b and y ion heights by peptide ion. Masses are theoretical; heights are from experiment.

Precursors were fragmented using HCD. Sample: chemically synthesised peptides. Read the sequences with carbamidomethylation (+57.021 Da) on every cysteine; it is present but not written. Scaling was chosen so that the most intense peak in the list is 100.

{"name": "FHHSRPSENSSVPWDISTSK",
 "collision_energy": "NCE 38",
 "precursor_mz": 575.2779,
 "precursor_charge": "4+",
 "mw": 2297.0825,
 "masses": [147.113,234.145,285.135,335.193,364.837,393.848,422.225,425.209,467.237,489.731,535.309,546.752,590.268,633.784,650.336,665.327,683.318,762.379,817.389,836.415,933.468,978.454,1092.497,1266.561],
 "heights": [14,18,100,14,1,1,29,1,32,9,23,21,20,12,45,8,4,1,2,38,28,3,1,1],
 "annotation": ["y1","y2","b2","y3","b9+++","b10+++","y4","b7++","y8++","b8++","y5","b9++","b10++","b11++","y6","b5","b12++","b6","y15++","y7","y8","b8","b9","b11"]}

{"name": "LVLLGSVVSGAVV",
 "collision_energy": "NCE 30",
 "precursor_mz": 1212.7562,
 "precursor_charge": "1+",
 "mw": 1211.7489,
 "masses": [213.160,326.244,439.328,496.349,583.381,682.450,781.518],
 "heights": [45,100,30,23,47,48,26],
 "annotation": ["b2","b3","b4","b5","b6","b7","b8"]}

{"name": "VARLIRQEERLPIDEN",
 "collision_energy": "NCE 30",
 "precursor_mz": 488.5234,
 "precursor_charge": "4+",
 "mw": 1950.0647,
 "masses": [133.061,171.113,262.103,355.245,417.914,455.609,483.796,487.960,525.654,563.997,607.011],
 "heights": [28,1,4,2,6,11,1,6,16,100,70],
 "annotation": ["y1","b2","y2","b6++","b10+++","b11+++","b8++","b12+++","b13+++","b14+++","b15+++"]}